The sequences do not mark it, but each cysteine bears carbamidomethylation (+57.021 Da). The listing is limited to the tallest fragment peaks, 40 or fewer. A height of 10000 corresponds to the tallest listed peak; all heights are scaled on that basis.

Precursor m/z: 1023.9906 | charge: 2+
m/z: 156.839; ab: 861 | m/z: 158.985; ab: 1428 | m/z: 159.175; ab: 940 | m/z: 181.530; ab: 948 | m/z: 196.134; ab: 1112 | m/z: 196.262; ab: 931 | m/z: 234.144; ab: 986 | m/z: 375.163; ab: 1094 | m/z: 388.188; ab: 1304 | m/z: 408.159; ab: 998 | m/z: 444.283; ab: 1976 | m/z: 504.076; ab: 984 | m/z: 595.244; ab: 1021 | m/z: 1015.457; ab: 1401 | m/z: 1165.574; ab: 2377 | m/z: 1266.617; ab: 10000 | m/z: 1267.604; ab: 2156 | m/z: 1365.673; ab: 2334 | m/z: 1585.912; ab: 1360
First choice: FGSTSTTVTTTTDTDSPLSK, probable
Elemental formula: C85H139N21O37 | Monoisotopic mass: 2045.9641 Da | Precursor error: +1.3 ppm | Explained intensity: 59% | Cleavages seen: 5 of 19 | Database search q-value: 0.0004 | Protein match: CCHC-type domain-containing protein (C13F10.7, O01489) | Position in protein: 15-34 | Species: Caenorhabditis elegans
What each peak is:
m/z: 156.839; ab: 861; ion: ? | m/z: 158.985; ab: 1428; ion: ? | m/z: 159.175; ab: 940; ion: ? | m/z: 181.530; ab: 948; ion: ? | m/z: 196.134; ab: 1112; ion: ? | m/z: 196.262; ab: 931; ion: ? | m/z: 234.144; ab: 986; ion: y2 | m/z: 375.163; ab: 1094; ion: b4-H2O | m/z: 388.188; ab: 1304; ion: ? | m/z: 408.159; ab: 998; ion: ? | m/z: 444.283; ab: 1976; ion: y4 | m/z: 504.076; ab: 984; ion: ? | m/z: 595.244; ab: 1021; ion: ? | m/z: 1015.457; ab: 1401; ion: precursor-NH3++ | m/z: 1165.574; ab: 2377; ion: y11 | m/z: 1266.617; ab: 10000; ion: y12 | m/z: 1267.604; ab: 2156; ion: ? | m/z: 1365.673; ab: 2334; ion: y13 | m/z: 1585.912; ab: 1360; ion: ?

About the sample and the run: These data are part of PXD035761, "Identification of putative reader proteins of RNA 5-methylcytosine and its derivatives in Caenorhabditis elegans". The sample was sourced from Caenorhabditis elegans. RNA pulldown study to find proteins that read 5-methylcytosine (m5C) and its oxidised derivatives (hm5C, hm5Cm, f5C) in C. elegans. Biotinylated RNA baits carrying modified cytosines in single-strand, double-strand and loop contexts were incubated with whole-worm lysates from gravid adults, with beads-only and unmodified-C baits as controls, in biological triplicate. The protease used was trypsin. Mass spectrometer: Q Exactive. Charge deconvolution was applied to those fragments whose charge was readable.